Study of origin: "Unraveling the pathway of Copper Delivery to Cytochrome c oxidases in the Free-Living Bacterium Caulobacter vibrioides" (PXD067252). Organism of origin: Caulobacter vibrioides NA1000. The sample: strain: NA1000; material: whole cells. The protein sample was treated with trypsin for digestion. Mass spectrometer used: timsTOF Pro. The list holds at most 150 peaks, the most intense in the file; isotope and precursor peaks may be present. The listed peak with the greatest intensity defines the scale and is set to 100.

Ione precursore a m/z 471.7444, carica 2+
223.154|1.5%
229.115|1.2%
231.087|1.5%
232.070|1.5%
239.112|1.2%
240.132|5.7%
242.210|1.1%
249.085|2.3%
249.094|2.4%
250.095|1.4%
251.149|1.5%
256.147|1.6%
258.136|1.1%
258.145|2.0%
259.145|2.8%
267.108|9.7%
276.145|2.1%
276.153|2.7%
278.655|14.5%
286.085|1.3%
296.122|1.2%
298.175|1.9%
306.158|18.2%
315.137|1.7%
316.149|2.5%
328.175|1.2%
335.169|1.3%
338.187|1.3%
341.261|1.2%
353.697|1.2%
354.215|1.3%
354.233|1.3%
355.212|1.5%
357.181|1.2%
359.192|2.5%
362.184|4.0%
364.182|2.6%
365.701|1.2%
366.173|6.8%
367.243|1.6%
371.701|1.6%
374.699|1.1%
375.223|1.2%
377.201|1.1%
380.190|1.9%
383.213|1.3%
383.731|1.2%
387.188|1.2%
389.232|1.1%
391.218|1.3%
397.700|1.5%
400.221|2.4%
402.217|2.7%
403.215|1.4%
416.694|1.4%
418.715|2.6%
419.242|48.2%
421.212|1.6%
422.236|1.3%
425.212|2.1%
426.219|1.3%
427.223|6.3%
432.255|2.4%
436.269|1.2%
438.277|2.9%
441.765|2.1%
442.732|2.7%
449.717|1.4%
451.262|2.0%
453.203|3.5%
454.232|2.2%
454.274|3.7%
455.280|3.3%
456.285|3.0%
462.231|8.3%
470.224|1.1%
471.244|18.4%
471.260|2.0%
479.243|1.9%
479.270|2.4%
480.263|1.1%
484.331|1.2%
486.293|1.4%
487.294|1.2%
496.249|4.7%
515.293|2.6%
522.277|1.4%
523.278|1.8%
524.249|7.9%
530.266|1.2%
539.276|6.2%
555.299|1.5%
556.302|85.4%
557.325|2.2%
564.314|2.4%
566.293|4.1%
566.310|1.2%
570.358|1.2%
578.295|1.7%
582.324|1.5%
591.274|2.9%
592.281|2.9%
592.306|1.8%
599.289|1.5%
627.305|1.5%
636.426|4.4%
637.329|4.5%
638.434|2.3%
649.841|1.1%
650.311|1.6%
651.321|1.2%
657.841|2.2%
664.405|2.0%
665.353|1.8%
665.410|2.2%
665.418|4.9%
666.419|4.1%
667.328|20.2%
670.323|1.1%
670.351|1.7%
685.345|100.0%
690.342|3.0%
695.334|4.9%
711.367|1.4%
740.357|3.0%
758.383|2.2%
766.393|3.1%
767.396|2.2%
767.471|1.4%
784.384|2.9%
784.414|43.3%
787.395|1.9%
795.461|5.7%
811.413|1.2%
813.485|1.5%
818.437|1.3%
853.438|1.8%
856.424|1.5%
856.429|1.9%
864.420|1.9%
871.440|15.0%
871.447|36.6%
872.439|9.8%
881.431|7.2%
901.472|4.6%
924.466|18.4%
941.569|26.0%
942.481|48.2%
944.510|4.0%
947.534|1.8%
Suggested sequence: LDSAHLMR (moderate)
Observed mass: 941.474 Da
Fragment annotation: 556.302 -> y4+ | 942.481 -> p+ | 419.242 -> y3+ | 306.158 -> y2+ | 278.655 -> y4++ | 524.249 -> b5+ | 539.276 -> y4-NH3+ | 496.249 -> a5+ | 637.329 -> b6+ | 402.217 -> y3-NH3+ | 316.149 -> b3+ | 359.192 -> a4+ | 387.188 -> b4+ | 229.115 -> b2+